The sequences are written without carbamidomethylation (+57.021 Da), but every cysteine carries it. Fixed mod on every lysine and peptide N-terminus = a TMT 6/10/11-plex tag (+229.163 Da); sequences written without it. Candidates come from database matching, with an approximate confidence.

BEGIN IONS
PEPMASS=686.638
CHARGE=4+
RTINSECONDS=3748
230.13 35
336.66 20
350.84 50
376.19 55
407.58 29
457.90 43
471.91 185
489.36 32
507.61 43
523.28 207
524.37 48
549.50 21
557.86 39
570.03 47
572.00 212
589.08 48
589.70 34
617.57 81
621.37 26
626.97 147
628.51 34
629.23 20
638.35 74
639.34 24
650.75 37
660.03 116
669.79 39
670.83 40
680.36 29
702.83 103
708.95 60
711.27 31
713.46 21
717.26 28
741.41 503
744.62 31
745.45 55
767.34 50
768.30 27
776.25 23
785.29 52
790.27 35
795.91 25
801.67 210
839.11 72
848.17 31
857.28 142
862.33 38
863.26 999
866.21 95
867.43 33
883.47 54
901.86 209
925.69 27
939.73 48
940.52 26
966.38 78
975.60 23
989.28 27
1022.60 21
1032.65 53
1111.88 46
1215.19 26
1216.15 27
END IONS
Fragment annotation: none
Rank 1: not identified
Precursor neutral mass: 2742.523 Da

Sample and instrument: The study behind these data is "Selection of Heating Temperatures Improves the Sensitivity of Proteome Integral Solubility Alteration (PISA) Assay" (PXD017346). Biological source: Homo sapiens. Conditions of this sample: material: cell line lysate. Enzyme used for proteolysis: trypsin. For these measurements the instrument was Orbitrap Fusion and fragmentation was done by CID. Expect fragment mass errors of up to 0.5 m/z.